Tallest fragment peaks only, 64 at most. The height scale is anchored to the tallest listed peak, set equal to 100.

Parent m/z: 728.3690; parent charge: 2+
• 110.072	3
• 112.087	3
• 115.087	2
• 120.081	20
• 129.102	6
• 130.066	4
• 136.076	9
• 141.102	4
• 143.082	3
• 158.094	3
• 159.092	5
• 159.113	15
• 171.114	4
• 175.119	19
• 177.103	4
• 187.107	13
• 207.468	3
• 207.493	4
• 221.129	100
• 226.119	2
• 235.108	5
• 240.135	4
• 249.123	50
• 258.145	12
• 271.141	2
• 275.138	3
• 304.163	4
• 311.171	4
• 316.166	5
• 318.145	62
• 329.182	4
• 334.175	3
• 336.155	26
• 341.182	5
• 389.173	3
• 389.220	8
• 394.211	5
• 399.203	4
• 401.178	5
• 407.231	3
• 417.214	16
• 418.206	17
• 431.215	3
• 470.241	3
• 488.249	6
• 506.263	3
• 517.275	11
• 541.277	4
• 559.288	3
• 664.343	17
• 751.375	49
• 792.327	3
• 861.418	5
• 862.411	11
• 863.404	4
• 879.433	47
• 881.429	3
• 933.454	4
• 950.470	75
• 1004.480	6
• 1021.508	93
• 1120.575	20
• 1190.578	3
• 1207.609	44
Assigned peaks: imm(R-NH3) 112.087; internal AA-CO 115.087; imm(F) 120.081; internal AA 143.082; y1-NH3 158.094; internal SV-CO 159.113; internal VA 171.114; y1 175.119; internal SV 187.107; a2 221.129; internal FS 235.108; internal SVA-H2O 240.135; b2 249.123; internal SVA 258.145; internal AAQ 271.141; y2 304.163; internal FSV-H2O 316.166; b3-H2O 318.145; internal SVAA 329.182; internal FSV 334.175; b3 336.155; y3-NH3 401.178; b4-H2O 417.214; y3 418.206; y7-H2O++ 431.215; b5-H2O 488.249; b5 506.263; y4 517.275; b6-H2O 559.288; y5 664.343; y6 751.375; y7-H2O 861.418; y7-NH3 862.411; y7 879.433; y8 950.470; y9-NH3 1004.480; y9 1021.508; y10 1120.575; y11-NH3 1190.578; y11 1207.609
Match: TFSVAAQSFVNER - 99%
Mods: none
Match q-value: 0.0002
Order taken from the database: T1-F2

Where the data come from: Digestion was done with trypsin. Instrument used: Q Exactive. Fragmentation used: HCD.